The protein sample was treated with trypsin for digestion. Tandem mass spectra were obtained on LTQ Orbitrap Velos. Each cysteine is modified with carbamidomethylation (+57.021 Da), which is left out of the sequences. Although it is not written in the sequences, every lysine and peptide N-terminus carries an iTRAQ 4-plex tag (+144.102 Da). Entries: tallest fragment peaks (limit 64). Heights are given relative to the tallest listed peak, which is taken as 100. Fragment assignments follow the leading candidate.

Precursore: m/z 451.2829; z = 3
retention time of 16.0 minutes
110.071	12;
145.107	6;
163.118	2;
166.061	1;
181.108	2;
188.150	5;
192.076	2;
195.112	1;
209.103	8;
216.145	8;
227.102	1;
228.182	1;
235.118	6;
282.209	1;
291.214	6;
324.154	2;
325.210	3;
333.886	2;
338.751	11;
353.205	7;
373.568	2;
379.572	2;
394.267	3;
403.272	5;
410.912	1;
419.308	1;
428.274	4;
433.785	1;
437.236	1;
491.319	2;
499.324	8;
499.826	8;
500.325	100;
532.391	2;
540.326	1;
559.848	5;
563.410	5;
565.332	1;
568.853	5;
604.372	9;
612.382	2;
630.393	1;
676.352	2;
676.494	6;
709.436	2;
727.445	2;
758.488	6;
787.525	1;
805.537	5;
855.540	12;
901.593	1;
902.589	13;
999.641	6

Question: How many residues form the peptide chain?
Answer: 8 residues.

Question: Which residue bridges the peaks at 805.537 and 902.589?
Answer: Subtraction gives 97.052, which matches the residue mass of proline (P) (97.053).

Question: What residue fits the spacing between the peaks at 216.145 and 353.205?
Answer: Subtraction gives 137.060, which matches the residue mass of histidine (H) (137.059).

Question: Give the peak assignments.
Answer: 291.214 (y1 +K); 563.410 (y2 +K); 282.209 (y2^2); 676.494 (y3 +L); 338.751 (y3^2); 805.537 (y4 +E); 403.272 (y4^2); 902.589 (y5 +P); 999.641 (y6 +P); 500.325 (y6^2); 333.886 (y6^3); 568.853 (y7^2 +H); 379.572 (y7^3); 216.145 (b1 +A); 353.205 (b2 +H); 676.352 (b5 +PPE); 787.525 (y4-H2O); 394.267 (y4-H2O^2); 491.319 (y6-H2O^2); 559.848 (y7-H2O^2); 188.150 (a1); 325.210 (a2); 195.112 (internal-PP); 227.102 (internal-PE); 235.118 (internal-HP); 324.154 (internal-PPE); 437.236 (internal-PPEL); 612.382 (internal-PELK); 709.436 (internal-PPELK); 110.071 (imm H); 145.107 (cleaved tag)

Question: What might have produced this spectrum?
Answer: AHPPELKK, probability 90%